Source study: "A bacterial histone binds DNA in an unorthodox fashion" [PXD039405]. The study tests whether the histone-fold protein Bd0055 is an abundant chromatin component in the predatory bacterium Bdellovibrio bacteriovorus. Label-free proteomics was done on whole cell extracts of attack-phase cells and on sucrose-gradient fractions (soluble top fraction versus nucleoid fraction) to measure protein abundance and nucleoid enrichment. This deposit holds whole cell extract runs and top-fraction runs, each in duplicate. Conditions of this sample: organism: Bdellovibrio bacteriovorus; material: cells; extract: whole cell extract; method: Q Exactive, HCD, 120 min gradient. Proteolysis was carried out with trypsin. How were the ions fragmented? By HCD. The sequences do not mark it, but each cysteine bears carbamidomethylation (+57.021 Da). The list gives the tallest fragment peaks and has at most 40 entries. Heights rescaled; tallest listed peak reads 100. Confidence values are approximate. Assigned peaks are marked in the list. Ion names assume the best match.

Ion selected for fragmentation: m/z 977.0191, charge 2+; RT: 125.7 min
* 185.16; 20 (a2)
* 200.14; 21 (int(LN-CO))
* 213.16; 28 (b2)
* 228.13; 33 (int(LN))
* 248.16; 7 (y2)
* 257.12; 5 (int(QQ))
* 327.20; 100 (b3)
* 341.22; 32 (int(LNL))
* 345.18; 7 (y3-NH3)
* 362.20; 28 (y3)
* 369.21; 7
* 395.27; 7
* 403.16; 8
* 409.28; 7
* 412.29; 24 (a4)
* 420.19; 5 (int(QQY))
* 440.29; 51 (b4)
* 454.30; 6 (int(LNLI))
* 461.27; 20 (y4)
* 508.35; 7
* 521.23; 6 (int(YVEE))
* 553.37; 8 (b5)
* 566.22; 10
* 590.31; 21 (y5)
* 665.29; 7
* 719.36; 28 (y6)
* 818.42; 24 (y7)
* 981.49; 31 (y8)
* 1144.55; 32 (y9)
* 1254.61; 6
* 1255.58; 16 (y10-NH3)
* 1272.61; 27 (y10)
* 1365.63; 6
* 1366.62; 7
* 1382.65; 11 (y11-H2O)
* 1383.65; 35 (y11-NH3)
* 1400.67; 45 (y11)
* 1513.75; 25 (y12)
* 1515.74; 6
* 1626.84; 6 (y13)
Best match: VLNLIQQYYVEEVNTK
Chance of being right: 99%
Alternatives: none close
Molecular formula: C89H141N21O28 | Cleavages seen: 13 of 15 | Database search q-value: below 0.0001 | Protein's organism: Bdellovibrio bacteriovorus